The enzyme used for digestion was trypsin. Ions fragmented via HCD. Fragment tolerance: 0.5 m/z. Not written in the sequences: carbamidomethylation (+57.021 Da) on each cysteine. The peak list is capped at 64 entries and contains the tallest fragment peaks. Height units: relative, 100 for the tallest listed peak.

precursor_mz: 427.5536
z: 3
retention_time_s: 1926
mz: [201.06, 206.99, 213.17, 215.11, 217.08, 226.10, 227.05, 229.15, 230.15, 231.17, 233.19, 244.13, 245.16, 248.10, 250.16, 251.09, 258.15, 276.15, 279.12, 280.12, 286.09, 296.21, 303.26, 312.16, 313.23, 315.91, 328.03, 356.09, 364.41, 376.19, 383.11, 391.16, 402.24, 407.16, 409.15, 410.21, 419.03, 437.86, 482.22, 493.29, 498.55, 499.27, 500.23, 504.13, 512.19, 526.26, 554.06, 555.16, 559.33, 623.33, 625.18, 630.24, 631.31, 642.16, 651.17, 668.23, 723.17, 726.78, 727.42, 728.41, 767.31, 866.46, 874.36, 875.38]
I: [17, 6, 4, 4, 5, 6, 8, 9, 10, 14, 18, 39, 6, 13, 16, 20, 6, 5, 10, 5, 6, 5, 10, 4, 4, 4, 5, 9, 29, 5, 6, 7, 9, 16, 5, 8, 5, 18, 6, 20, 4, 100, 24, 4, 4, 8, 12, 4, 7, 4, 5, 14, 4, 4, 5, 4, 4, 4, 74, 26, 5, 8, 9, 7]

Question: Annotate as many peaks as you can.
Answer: 250.16 y4++, 251.09 a2, 279.12 b2, 303.26 y2, 364.41 y6++, 402.24 y3, 407.16 b3, 437.86 y7++, 499.27 y4, 500.23 y4 M+1, 526.26 a4, 554.06 b4 or b9++, 559.33 y9++, 630.24 y5, 631.31 y5 M+1, 651.17 b5, 727.42 y6, 728.41 y6 M+1, 874.36 y7

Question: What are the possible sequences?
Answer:
#1 YDQFPMPVKR, very high, 99%

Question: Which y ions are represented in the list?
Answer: y2, y3, y4, y5, y6, y7 and y9.

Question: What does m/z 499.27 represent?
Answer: The peak at m/z 499.27 comes from y4, that is, the last 4 residues (PVKR), charge 1+.

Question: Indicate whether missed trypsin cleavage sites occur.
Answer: 1 (after K9).

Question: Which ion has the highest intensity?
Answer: The identity of the m/z 499.27 peak is y4: the last 4 residues (PVKR), charge 1+.